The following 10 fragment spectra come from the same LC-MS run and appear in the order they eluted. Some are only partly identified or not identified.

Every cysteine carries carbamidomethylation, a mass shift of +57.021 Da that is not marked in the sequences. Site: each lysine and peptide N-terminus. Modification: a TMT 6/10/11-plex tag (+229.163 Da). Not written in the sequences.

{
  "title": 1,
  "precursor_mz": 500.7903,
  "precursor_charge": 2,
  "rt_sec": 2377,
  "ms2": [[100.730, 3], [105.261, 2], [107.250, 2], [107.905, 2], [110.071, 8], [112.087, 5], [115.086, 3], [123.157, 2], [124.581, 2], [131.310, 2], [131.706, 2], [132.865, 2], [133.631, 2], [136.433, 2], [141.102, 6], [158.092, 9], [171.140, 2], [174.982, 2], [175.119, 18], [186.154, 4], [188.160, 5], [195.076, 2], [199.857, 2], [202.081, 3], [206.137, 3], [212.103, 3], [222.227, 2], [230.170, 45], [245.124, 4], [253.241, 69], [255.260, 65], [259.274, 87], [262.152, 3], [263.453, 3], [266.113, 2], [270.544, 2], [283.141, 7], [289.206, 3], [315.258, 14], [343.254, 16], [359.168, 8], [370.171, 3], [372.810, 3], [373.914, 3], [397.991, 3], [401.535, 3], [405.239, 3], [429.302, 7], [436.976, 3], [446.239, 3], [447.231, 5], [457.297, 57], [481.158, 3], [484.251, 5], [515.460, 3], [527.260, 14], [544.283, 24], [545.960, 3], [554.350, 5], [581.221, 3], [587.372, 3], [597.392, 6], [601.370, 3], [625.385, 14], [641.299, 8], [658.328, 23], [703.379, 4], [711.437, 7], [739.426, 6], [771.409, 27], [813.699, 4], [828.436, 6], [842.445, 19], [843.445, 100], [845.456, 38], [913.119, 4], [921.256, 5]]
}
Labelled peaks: 112.087 -> R-NH3 immonium, 158.092 -> y1-NH3, 175.119 -> y1, 230.170 -> intact tag, 245.124 -> y2-NH3, 262.152 -> y2, 283.141 -> int(NPA), 315.258 -> a1, 343.254 -> b1, 359.168 -> y3-NH3, 370.171 -> int(PANS), 429.302 -> a2, 447.231 -> y4, 457.297 -> b2, 527.260 -> y5-NH3, 544.283 -> y5, 554.350 -> b3, 597.392 -> a4, 625.385 -> b4, 641.299 -> y6-NH3, 658.328 -> y6, 711.437 -> a5, 739.426 -> b5
Sequence: LNPANSR (probable, 85%); or none of these (outside chance, 15%)
Modifications: only the fixed ones | Matched intensity: 36%

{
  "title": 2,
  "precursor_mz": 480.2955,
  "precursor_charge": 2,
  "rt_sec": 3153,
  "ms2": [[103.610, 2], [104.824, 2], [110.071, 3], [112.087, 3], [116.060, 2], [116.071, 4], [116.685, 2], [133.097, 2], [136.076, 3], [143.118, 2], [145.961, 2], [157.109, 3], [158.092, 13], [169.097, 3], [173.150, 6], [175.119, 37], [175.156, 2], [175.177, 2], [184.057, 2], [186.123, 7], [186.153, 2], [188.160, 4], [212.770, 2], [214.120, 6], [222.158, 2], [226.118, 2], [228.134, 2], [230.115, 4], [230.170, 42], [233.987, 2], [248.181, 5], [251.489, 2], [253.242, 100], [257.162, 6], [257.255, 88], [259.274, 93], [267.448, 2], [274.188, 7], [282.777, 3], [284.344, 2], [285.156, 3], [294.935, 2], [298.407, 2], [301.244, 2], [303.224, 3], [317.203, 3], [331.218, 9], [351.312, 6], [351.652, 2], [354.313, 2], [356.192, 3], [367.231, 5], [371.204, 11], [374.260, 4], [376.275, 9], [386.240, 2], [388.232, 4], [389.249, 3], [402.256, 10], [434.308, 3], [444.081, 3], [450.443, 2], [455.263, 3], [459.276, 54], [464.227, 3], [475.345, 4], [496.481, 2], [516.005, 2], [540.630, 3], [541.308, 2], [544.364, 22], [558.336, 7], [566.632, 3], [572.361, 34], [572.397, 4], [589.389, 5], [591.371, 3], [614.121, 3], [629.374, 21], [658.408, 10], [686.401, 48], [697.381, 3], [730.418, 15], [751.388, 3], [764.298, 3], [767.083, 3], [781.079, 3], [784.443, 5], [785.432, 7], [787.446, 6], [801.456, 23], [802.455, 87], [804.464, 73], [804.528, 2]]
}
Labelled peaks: 112.087 -> R-NH3 immonium, 157.109 -> y1-H2O, 158.092 -> y1-NH3, 175.119 -> y1, 230.170 -> intact tag, 257.162 -> y2-NH3, 274.188 -> y2, 285.156 -> int(GIN), 303.224 -> a1, 331.218 -> b1, 356.192 -> int(AGIN), 371.204 -> y3-NH3, 374.260 -> a2, 388.232 -> y3, 402.256 -> b2, 459.276 -> b3, 541.308 -> y5-NH3, 544.364 -> a4, 558.336 -> y5, 572.361 -> b4, 629.374 -> y6, 658.408 -> a5, 686.401 -> b5
Sequence: TAGINVR (favoured, 75%); or none of these (outside chance, 25%)

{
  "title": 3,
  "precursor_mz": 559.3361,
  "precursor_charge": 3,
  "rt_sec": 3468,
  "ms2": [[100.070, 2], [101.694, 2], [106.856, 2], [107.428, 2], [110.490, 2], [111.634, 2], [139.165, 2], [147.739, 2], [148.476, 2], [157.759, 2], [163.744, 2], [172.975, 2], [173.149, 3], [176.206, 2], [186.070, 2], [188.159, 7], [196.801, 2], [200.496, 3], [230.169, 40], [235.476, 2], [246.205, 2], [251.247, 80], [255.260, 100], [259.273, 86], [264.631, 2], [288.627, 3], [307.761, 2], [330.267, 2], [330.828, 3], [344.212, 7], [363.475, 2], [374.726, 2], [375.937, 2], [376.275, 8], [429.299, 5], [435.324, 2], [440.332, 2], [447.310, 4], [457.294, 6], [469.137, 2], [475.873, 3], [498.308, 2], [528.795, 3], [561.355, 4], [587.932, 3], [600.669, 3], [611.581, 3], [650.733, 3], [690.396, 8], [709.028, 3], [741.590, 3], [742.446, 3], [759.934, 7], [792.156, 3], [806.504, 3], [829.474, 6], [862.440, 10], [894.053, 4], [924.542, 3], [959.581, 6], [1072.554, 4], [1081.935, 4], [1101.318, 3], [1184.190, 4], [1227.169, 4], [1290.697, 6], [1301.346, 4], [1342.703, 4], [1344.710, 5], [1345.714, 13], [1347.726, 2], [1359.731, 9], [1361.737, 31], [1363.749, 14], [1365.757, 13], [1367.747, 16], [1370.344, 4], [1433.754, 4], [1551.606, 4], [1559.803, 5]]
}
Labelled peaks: 230.169 -> intact tag, 344.212 -> b1, 376.275 -> y1, 429.299 -> a2, 447.310 -> y2, 457.294 -> b2, 561.355 -> y3, 690.396 -> y4, 862.440 -> y6
Sequence: NLKGDENAK (probable, 90%)
Modifications: only the fixed ones | Matched intensity: 14%

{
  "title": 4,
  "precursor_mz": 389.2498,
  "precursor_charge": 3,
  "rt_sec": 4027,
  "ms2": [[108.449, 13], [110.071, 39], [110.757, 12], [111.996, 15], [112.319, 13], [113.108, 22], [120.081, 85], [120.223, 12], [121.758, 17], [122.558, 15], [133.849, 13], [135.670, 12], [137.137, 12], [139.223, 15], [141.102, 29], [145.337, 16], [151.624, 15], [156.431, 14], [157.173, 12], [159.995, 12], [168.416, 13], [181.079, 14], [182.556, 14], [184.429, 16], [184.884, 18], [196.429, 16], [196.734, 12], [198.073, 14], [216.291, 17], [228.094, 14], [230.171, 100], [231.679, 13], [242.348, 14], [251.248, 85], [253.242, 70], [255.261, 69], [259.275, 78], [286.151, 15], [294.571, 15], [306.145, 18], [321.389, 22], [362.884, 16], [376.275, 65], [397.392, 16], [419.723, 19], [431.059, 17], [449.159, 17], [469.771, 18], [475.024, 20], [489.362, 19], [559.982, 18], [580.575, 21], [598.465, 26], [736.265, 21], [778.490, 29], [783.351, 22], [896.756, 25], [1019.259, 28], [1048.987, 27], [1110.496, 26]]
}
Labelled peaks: no assignments
Sequence: unassigned

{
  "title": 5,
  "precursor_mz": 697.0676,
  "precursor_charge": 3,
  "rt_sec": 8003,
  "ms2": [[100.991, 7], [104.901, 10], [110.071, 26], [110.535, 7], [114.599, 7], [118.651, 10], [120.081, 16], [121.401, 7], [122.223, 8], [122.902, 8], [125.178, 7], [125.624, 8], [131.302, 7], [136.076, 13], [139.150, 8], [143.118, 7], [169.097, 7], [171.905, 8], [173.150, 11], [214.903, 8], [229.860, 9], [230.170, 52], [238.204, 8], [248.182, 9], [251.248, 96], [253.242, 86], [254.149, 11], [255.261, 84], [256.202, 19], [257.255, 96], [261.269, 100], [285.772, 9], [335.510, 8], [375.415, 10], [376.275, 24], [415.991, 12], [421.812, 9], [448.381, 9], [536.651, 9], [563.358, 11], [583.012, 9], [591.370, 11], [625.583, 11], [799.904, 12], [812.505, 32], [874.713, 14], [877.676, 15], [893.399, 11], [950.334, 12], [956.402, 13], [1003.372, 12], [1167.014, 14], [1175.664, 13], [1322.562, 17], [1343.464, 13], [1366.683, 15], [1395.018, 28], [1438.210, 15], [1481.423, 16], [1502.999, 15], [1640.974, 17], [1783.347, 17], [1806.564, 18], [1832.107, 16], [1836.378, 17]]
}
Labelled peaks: no assignments
Sequence: unknown

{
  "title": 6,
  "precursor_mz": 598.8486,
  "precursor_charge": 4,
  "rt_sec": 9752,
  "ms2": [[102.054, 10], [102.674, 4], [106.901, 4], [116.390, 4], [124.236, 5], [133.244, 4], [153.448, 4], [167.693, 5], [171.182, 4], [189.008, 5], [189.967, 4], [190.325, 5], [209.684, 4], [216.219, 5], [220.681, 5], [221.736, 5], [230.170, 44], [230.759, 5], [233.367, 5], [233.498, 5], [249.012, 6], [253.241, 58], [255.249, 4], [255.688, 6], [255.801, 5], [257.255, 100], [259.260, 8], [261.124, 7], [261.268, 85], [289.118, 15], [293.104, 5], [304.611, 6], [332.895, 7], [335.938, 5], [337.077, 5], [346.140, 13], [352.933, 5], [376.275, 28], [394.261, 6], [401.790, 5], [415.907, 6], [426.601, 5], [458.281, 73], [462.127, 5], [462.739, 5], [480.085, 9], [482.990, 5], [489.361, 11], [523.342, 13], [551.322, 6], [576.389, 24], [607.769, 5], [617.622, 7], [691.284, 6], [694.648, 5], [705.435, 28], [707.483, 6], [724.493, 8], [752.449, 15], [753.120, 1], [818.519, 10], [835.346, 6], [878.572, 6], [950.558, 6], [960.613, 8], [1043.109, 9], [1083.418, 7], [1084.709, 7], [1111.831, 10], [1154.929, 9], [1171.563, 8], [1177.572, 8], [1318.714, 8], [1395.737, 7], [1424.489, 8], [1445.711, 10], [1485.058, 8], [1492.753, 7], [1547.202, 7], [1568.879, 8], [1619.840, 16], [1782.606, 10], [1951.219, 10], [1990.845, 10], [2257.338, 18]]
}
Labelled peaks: 102.054 -> E immonium, 230.170 -> intact tag, 376.275 -> y1, 458.281 -> b2, 489.361 -> y2, 576.389 -> y3, 705.435 -> y4, 818.519 -> y5
Sequence: LDLRDDKEMLESLK (probable, 90%)
Modifications: only the fixed ones | Matched intensity: 23%

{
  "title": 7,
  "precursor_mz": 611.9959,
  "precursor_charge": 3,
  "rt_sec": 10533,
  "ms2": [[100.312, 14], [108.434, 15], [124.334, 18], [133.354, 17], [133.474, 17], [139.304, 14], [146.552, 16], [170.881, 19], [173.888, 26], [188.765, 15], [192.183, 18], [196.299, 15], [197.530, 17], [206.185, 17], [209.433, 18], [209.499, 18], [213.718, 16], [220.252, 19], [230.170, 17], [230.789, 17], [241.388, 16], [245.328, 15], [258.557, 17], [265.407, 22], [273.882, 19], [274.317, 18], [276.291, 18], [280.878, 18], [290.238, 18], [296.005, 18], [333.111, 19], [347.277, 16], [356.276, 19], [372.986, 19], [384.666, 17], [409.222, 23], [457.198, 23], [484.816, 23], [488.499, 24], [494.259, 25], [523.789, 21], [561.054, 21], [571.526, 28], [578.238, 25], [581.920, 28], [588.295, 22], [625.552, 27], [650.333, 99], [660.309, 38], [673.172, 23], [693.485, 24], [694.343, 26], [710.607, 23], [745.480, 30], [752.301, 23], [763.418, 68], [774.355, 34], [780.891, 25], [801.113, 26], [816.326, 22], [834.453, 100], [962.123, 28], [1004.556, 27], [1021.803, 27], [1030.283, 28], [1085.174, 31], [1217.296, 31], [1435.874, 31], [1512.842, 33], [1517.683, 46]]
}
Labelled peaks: 230.170 -> intact tag, 650.333 -> b4, 660.309 -> y5, 763.418 -> b5, 774.355 -> y6, 834.453 -> b6
Sequence: SFGELALINPDCIR (favoured, 75%); or none of these (outside chance, 25%)

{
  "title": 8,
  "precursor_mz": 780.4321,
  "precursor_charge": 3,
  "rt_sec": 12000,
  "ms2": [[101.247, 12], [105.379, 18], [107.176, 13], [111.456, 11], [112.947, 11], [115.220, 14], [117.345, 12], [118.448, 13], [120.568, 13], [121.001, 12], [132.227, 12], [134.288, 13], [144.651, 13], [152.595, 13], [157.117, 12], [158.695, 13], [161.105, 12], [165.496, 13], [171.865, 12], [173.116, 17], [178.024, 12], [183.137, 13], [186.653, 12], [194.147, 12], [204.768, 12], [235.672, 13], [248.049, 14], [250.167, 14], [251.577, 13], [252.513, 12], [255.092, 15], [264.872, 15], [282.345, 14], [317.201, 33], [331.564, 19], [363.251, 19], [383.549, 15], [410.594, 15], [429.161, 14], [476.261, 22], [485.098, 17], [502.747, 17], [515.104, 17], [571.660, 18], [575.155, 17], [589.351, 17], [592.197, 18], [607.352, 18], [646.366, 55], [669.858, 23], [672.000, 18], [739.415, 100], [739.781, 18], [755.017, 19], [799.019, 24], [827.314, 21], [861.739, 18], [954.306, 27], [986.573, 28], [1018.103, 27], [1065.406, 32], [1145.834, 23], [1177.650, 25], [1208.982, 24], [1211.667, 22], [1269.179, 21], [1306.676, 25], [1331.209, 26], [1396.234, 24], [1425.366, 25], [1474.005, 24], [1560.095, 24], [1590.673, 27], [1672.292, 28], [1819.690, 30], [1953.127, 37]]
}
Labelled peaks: 317.201 -> b1, 476.261 -> y4, 589.351 -> y5, 646.366 -> y6, 739.415 -> b5, 986.573 -> y9
Sequence: SLPPDVTDAEVVQLGIPFGR (probable, 85%); or none of these (outside chance, 15%)
Modifications: only the fixed ones | Matched intensity: 17%

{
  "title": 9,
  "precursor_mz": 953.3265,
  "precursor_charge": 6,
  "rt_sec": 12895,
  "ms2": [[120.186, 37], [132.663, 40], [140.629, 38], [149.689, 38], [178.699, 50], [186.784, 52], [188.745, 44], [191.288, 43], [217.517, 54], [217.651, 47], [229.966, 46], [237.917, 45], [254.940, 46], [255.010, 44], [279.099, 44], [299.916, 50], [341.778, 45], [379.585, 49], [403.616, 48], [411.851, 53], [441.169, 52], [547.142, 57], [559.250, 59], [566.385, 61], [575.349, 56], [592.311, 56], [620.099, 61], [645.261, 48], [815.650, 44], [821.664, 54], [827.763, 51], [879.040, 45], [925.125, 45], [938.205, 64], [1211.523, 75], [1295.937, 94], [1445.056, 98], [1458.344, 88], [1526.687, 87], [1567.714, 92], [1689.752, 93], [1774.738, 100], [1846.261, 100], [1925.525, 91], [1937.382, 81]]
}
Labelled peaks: no assignments
Sequence: no reliable match

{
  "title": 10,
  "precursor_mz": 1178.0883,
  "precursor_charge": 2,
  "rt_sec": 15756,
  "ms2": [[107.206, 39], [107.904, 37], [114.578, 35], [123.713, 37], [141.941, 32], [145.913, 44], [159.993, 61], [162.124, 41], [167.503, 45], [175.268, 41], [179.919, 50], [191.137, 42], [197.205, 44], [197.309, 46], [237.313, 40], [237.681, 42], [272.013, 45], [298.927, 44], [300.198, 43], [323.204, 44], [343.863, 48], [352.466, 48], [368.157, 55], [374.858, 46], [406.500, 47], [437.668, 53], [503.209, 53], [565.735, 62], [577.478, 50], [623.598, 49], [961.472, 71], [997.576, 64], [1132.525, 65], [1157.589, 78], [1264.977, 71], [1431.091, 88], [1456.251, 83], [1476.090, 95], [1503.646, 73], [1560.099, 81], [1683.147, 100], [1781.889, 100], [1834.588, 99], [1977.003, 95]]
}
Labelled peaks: no assignments
Sequence: no peptide assigned

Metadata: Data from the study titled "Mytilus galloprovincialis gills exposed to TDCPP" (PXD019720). The sample was prepared from Mytilus galloprovincialis. Enzyme: trypsin. Which instrument? LTQ Orbitrap Elite.